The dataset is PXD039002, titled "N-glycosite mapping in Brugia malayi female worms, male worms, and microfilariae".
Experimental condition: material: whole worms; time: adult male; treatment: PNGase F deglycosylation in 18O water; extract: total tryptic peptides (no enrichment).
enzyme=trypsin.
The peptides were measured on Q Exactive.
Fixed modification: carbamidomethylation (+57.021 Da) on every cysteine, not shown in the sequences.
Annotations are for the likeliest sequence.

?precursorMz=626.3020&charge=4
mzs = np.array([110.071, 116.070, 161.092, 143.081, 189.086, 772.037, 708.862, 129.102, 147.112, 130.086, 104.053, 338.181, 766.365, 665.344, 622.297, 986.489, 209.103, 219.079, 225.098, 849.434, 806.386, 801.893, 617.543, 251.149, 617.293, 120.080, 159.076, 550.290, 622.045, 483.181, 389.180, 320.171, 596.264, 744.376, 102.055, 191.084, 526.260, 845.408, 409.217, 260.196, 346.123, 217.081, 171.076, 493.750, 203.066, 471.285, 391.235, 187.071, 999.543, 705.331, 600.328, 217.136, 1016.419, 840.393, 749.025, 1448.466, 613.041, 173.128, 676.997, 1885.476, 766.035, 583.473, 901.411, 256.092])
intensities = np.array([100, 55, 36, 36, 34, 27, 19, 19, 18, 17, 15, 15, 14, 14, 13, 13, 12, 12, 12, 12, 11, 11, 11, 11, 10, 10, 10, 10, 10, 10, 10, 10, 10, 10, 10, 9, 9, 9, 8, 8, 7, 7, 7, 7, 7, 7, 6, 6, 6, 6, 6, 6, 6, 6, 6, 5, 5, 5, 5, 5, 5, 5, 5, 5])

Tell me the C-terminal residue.
Lysine (K)

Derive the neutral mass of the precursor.
Neutral mass = 4 × (m/z − 1.00728) = 2501.179 Da.

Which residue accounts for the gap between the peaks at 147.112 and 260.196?
A difference of 113.084 is observed; it matches leucine or isoleucine (L/I), residue mass 113.084.

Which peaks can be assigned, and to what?
y(1) +K = 147.112; y(2) +L = 260.196; y(3) +M = 391.235; y(7) = 849.434; y(8) +H = 986.489; y(8)(2+) = 493.750; y(9)(2+) +I = 550.290; y(11)(2+) +MV = 665.344; y(12)(2+) +S = 708.862; y(13)(2+) +A = 744.376; y(14)(2+) +D = 801.893; y(15)(2+) +S = 845.408; y(19)(3+) = 705.331; y(21)(3+) +SL = 772.037; b(2) +ST = 189.086; b(5) +SLH = 526.260; y(1)-H2O = 129.102; y(1)-NH3 = 130.086; y(16)-NH3(2+) = 901.411; b(2)-H2O = 171.076; a(2) = 161.092; p-NH3(4+) = 622.045; internal AS = 159.076; internal DA = 187.071; internal SM-CO = 191.084; internal SD = 203.066; internal HA = 209.103; internal SE = 217.081; internal SM = 219.079; internal HS = 225.098; internal LH = 251.149; internal SLH-H2O = 320.171; internal SLH = 338.181; internal SEE = 346.123; internal ASMV = 389.180; internal SLHA = 409.217; internal HSEE = 483.181; immonium E = 102.055; immonium M = 104.053; immonium H = 110.071; p-NH3(4+) M+1 = 622.297

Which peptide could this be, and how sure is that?
STSLHASESDASMVIHSEEIMLK (confidence 0.99)

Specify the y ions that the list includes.
y1, y2, y3, y7, y8, y9, y11, y12, y13, y14, y15, y19 and y21.

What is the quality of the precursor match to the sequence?
Calculated m/z 626.3017 implies an error of +0.4 ppm.

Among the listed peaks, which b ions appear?
b2 and b5.

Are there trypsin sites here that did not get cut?
No site was missed.